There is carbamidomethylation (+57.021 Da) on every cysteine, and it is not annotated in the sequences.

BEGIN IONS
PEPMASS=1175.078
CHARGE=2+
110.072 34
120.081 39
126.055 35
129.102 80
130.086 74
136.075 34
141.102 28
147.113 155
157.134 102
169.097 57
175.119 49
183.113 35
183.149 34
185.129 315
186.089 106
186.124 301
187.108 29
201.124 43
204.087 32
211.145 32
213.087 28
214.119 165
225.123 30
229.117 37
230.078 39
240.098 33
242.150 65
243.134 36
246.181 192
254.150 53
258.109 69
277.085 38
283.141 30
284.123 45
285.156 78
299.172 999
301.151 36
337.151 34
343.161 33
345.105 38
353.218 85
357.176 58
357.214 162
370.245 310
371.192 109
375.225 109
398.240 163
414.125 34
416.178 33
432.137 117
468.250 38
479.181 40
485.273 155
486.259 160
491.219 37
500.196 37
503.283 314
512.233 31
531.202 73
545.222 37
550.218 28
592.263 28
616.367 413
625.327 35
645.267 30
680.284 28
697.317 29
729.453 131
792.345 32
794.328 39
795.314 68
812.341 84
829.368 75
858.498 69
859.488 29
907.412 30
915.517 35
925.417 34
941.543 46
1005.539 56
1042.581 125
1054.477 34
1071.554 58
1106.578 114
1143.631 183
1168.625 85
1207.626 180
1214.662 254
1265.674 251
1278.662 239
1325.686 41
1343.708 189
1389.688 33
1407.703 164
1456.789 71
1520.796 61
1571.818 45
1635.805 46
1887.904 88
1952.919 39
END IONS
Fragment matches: 147.113 -> y1 +K | 246.181 -> y2 +V | 375.225 -> y3 +E | 503.283 -> y4 +Q | 616.367 -> y5 +I | 729.453 -> y6 +I | 858.498 -> y7 +E | 1005.539 -> y8 +M(+15.99) | 1106.578 -> y9 +T | 1207.626 -> y10 +T | 1278.662 -> y11 +A | 1407.703 -> y12 +E | 1520.796 -> y13 +L | 1635.805 -> y14 +D | 185.129 -> b2 +LA | 299.172 -> b3 +N | 398.240 -> b4 +V | 485.273 -> b5 +S | 829.368 -> b8 +DND | 129.102 -> y1-H2O | 130.086 -> y1-NH3 | 357.214 -> y3-H2O | 486.259 -> y4-NH3 | 1042.581 -> y9-CH4SO | 1143.631 -> y10-CH4SO | 1214.662 -> y11-CH4SO | 1343.708 -> y12-CH4SO | 1389.688 -> y12-H2O | 1456.789 -> y13-CH4SO | 1571.818 -> y14-CH4SO | 468.250 -> b5-NH3 | 697.317 -> b7-NH3 | 812.341 -> b8-NH3 | 1054.477 -> b10-NH3 | 157.134 -> a2 | 370.245 -> a4 | 169.097 -> int VS-H2O | 186.089 -> int AN | 186.124 -> int NV-CO | 187.108 -> int VS | 201.124 -> int DL-CO | 214.119 -> int NV | 225.123 -> int LE-H2O | 229.117 -> int DL | 230.078 -> int DN | 240.098 -> int QE-H2O | 242.150 -> int IQ | 243.134 -> int LE | 258.109 -> int QE | 277.085 -> int M(+15.99)E | 283.141 -> int NVS-H2O | 285.156 -> int ANV | 301.151 -> int NVS | 343.161 -> int NDL | 345.105 -> int DND | 357.176 -> int QEV | 371.192 -> int IQE | 416.178 -> int NVSD | 432.137 -> int SDND | 479.181 -> int TTM(+15.99)E | 491.219 -> int TM(+15.99)EI
Peptide: LANVSDNDLEATTM(+15.99)EIIQEVK (99%)
Elemental formula: C98H165N25O39S | Calculated monoisotopic mass: 2348.1417 Da | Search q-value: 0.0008 | From protein: Phosphoacetylglucosamine mutase (LOC118270446, A0A9R0EXN3) | Species: Spodoptera frugiperda | Measured neutral mass: 2348.141 Da | Residues whose order the peaks leave open: L1-A2, D6-N7

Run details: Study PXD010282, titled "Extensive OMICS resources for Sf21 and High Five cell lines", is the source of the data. Species listed for the study: Spodoptera frugiperda and Trichoplusia ni. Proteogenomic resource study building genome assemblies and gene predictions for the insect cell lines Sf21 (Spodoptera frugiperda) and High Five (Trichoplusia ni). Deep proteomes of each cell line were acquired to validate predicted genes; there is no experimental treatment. Conditions of this sample: strain: Sf21; material: cells; extract: tryptic peptides, high pH reversed-phase prefractionated; method: MaxQuant Andromeda peak list, HCD FTMS. Digestion of the proteins employed trypsin. Note that fragments of known charge are reported as if singly charged.